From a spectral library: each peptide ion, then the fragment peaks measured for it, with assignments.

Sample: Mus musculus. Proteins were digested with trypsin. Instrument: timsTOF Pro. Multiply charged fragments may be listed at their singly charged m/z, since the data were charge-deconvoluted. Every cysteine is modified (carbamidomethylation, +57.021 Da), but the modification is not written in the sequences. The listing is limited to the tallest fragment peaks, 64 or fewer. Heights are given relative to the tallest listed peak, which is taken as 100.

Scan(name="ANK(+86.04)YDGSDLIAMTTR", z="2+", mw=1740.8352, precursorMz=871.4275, ions=[(377.213, 2, "y3"), (400.219, 7, "b3"), (508.255, 3, "y4"), (535.287, 1, "a4"), (563.285, 3, "b4"), (579.291, 8, "y5"), (678.310, 2, "b5"), (692.376, 3, "y6"), (805.460, 2, "y7"), (822.365, 1, "b7"), (864.413, 2), (920.492, 2, "y8"), (1007.521, 1, "y9"), (1050.472, 2, "b9"), (1064.542, 5, "y10"), (1163.557, 2, "b10"), (1179.568, 8, "y11"), (1342.635, 4, "y12"), (1556.763, 7, "y13"), (1670.805, 2, "y14"), (1679.849, 5), (1706.812, 2), (1724.828, 8), (1724.927, 1), (1742.844, 100)])
Conf.: strong, 90%

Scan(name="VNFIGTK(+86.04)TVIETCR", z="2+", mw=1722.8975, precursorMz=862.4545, ions=[(330.164, 1), (361.186, 8, "b3"), (430.248, 1), (436.195, 3, "y3"), (438.201, 1), (443.249, 5, "TVIE internal"), (446.274, 3, "a4"), (474.268, 6, "b4"), (556.337, 5), (565.242, 9, "y4"), (574.277, 1), (644.349, 1), (668.351, 1), (678.324, 5, "y5"), (682.367, 2, "y11++"), (687.375, 5), (690.384, 1), (748.355, 2), (756.419, 3), (777.396, 4, "y6"), (795.341, 2), (798.427, 2), (801.458, 2), (812.439, 1), (829.450, 3, "b7-NH3"), (846.458, 4, "b7"), (854.451, 7), (865.453, 4), (867.911, 1), (878.443, 9, "y7"), (923.380, 5), (924.370, 3), (929.512, 3, "b8-H2O"), (947.516, 2, "b8"), (1021.526, 1), (1023.537, 1), (1028.583, 4, "b9-H2O"), (1037.462, 6), (1043.517, 1), (1092.581, 1, "y8"), (1142.682, 2), (1149.590, 4), (1167.505, 4), (1193.611, 2, "y9"), (1232.635, 1, "y10-H2O"), (1250.646, 12, "y10"), (1280.590, 3), (1363.717, 3, "y11"), (1493.782, 2, "y12-NH3"), (1512.798, 2), (1537.711, 1), (1591.671, 1), (1620.826, 3), (1624.833, 4, "y13"), (1677.857, 1), (1679.795, 1), (1689.864, 2), (1703.848, 5), (1705.877, 9), (1710.861, 3), (1719.975, 2), (1723.886, 100), (1730.827, 3), (1751.866, 1)])
Conf.: strong, 90%

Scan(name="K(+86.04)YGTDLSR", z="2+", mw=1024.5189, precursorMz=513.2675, ions=[(330.197, 1), (350.208, 12, "a2"), (378.202, 2, "b2"), (379.203, 2), (421.223, 2), (435.229, 2), (453.226, 1), (485.283, 2), (490.261, 4, "y4"), (503.789, 1), (505.262, 3), (505.799, 1), (520.289, 1), (536.271, 1, "b4"), (558.277, 1), (591.310, 4, "y5"), (598.360, 3), (640.330, 1), (648.332, 40, "y6"), (651.289, 1), (793.375, 3, "y7-H2O"), (811.393, 32, "y7"), (996.861, 2), (1007.521, 9), (1025.528, 100, "precursor"), (1031.515, 1)])
Conf.: strong, 90%